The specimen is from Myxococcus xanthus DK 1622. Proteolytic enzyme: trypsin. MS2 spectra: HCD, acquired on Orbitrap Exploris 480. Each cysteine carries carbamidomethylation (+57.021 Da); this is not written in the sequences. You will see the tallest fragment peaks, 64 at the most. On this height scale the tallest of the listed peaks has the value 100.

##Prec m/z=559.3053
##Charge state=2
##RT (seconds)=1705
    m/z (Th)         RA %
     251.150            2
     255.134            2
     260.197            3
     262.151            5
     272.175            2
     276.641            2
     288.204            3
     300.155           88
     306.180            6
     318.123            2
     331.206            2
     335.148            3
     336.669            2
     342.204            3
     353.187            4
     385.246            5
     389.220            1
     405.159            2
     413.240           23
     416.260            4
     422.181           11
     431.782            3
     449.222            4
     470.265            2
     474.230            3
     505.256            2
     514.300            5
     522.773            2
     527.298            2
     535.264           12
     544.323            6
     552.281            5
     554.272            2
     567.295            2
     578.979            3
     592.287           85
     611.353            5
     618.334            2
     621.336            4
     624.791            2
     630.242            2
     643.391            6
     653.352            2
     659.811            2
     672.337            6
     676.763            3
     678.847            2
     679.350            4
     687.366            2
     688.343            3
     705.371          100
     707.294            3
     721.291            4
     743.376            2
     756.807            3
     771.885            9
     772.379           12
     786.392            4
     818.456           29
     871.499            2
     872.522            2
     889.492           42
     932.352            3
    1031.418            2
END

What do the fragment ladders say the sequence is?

For the precursor at m/z 559.3053 in charge state 2+, the neutral mass is 1116.596 Da.

y series (read from the C-terminus; start 19.018, water plus a proton):
y2 335.148: +316.130 = tentatively C(+57.02) + R, order unknown
y3 422.181: +87.033 = S
y4 535.264: +113.083 = L/I
y5 592.287: +57.023 = G
y6 705.371: +113.084 = L/I
y7 818.456: +113.085 = L/I
y8 889.492: +71.036 = A
Step from the last y ion to MH+: 228.11 = tentatively D + L/I, or E + V, or M + P, order unknown

b series, N-terminal end first, starting from the mass of a proton (1.007):
b ion 300.155: +299.148 = tentatively L/I + W, order unknown
b ion 413.240: +113.085 = L/I

That gives (228.11 Da)ALLGLS(316.130 Da); these steps do not settle the rest. I and L are not distinguished.

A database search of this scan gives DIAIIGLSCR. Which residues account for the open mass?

228.11: DI, 228.111 by calculation
316.130: C[+57.0215]R, 316.132 by calculation
The peptide's calculated mass is 1116.596 Da.

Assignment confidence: secure, 99%
Explained peaks:
705.371: y6
300.155: b3
592.287: y5
889.492: y8
818.456: y7
413.240: b4
535.264: y4
422.181: y3
385.246: a4
353.187: y6(2+)
688.343: y6-17
335.148: y2
405.159: y3-17
318.123: y2-17
687.366: y6-18